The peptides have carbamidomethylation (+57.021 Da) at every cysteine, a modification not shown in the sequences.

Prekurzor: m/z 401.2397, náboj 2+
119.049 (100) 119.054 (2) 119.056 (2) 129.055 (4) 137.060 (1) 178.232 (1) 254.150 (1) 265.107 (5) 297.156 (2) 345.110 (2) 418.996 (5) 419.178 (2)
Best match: [+43.0058]-LASLIEI (outside chance)
Fragment annotation: b3-H2O = 297.156

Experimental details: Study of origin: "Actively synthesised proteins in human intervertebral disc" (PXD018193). The sample under study is from Homo sapiens. Sample details: material: nucleus pulposus; treatment: ex vivo explant culture with heavy arginine and lysine in hypoxia (1% oxygen); time: 7 days; medium: arginine- and lysine-free alpha-MEM with 10% dialysed FBS, Arg6 and Lys4. The proteins were cleaved with trypsin. Instrument: Orbitrap Fusion Lumos (fragmentation by HCD).